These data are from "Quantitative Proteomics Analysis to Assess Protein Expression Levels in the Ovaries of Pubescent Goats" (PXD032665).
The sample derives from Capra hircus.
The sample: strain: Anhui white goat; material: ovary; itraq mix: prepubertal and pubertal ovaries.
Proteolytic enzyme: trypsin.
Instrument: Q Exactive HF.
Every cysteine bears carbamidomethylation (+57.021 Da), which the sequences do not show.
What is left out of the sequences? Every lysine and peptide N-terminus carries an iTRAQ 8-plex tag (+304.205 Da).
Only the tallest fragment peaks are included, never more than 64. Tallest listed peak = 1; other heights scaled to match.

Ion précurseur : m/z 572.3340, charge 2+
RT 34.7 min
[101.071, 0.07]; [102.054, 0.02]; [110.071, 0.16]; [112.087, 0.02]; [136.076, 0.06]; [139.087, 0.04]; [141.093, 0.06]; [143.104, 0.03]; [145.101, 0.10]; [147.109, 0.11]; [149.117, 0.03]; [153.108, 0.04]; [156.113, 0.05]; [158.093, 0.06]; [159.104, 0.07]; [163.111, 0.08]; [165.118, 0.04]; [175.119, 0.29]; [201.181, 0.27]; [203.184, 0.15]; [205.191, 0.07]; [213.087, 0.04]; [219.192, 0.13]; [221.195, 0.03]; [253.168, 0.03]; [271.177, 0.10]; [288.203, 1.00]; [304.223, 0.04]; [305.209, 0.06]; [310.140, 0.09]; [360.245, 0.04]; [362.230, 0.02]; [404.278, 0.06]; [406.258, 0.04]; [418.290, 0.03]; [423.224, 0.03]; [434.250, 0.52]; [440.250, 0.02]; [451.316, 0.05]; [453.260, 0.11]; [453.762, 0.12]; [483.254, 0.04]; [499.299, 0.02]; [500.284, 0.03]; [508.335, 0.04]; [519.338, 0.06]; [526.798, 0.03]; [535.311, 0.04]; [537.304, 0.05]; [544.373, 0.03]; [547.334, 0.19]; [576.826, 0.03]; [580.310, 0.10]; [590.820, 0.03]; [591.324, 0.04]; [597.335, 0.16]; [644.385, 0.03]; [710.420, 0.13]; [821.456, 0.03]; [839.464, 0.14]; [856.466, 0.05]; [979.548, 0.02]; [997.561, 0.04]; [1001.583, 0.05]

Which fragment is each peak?
m/z 175.12: y1 +R
m/z 288.20: y2 +L
m/z 500.28: y4 +PD
m/z 597.34: y5 +P
m/z 710.42: y6 +L
m/z 434.25: b1 +E
m/z 547.33: b2 +L
m/z 644.39: b3 +P
m/z 856.47: b5 +PD
m/z 158.09: y1-17
m/z 271.18: y2-17
m/z 483.25: y4-17
m/z 580.31: y5-17
m/z 406.26: a1
m/z 519.34: a2
m/z 213.09: internal-PD
m/z 310.14: internal-PPD
m/z 423.22: internal-LPPD
m/z 102.05: imm. E
m/z 112.09: imm. R-17

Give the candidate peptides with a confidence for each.
ELPPDLR (0.90)

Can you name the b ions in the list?
b1, b2, b3 and b5.

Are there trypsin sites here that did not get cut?
The peptide contains none.

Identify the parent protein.
SGTA homodimerisation domain-containing protein (A0A8C2SH85), residues 178 to 184; number of other genes with the same peptide: 4.

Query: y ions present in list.
y1, y2, y4, y5 and y6.